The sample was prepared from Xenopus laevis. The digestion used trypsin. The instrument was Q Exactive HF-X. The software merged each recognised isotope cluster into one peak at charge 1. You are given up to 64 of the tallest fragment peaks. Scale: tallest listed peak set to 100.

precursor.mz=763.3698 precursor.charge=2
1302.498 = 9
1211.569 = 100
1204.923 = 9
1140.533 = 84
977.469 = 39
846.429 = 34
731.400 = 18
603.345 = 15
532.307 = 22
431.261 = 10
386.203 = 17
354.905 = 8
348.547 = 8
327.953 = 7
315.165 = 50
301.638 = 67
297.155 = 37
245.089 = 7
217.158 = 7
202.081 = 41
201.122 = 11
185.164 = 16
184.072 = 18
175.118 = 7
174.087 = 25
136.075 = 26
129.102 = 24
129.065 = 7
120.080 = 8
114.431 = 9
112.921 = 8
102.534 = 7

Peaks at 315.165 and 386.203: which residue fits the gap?
The spacing of 71.038 matches alanine (A), whose residue mass is 71.037.

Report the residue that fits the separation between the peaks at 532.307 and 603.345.
The two peaks differ by 71.038; this matches alanine (A), residue mass 71.037.

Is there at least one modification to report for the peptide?
None to report.

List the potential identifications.
NSIAYMDQATGNLK
Posterior probability: 0.99
Also possible: none in contention

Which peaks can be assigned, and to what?
y1-H2O = 129.102, Y immonium = 136.075, a2 = 174.087, b2-H2O = 184.072, internal SI = 201.122, b2 = 202.081, b3-H2O = 297.155, b3 = 315.165, b4 = 386.203, y4 = 431.261, y5 = 532.307, y6 = 603.345, y7 = 731.400, y8 = 846.429, y9 = 977.469, y10 = 1140.533, y11 = 1211.569

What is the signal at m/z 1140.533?
mz=1140.533; ion=y10; description=the last 10 residues (YMDQATGNLK), charge 1+

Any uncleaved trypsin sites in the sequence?
None were missed.